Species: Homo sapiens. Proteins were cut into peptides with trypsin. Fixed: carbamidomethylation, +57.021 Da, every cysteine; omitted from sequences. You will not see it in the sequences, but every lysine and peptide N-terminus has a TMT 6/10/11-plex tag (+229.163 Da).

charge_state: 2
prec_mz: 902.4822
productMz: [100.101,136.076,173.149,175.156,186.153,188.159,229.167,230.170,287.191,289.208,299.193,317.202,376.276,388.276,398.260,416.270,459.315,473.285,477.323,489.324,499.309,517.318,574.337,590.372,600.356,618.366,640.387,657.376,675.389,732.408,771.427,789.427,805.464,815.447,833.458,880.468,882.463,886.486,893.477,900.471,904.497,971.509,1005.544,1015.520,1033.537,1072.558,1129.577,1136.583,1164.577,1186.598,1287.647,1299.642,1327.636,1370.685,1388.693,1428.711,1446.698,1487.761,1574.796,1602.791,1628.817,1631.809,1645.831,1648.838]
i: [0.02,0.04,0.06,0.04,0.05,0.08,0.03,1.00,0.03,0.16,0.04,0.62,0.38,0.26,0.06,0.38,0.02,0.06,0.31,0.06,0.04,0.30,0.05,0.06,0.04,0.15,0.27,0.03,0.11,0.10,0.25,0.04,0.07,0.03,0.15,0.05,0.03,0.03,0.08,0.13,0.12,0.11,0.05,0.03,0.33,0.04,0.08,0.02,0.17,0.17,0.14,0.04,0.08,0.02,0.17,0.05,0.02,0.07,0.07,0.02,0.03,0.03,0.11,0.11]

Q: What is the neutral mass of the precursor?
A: 1802.950 Da. Working: subtract the proton mass 1.00728 from the m/z, then multiply by 2.

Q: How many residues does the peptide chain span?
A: It contains 13 residues.

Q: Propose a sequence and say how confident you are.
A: SVTTGGTAEMYTK
Probability correct: 99%

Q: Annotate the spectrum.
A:
Imm-Y: 136.076
tag ion: 230.170
a1: 289.208
b1: 317.202
y1: 376.276
a2: 388.276
b2-H2O: 398.260
b2: 416.270
y2-H2O: 459.315
y2: 477.323
a3: 489.324
b3-H2O: 499.309
b3: 517.318
a4: 590.372
b4-H2O: 600.356
b4: 618.366
y3: 640.387
b5-H2O: 657.376
b5: 675.389
b6: 732.408
y4: 771.427
a7: 805.464
b7-H2O: 815.447
b7: 833.458
y5-H2O: 882.463
b8-H2O: 886.486
precursor-H2O++: 893.477
y5: 900.471
b8: 904.497
y6: 971.509
a9: 1005.544
b9-H2O: 1015.520
b9: 1033.537
y7: 1072.558
y8: 1129.577
a10: 1136.583
b10: 1164.577
y9: 1186.598
y10: 1287.647
a11: 1299.642
b11: 1327.636
y11-H2O: 1370.685
y11: 1388.693
y12: 1487.761

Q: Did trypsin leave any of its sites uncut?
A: Missed sites: 0.

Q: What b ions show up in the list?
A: b1, b2, b3, b4, b5, b6, b7, b8, b9, b10 and b11.

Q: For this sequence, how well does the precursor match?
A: Theory gives m/z 902.4818; the error is then +0.5 ppm.

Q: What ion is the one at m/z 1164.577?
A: That's b10 at m/z 1164.577, in other words the first 10 residues (SVTTGGTAEM), charge 1+.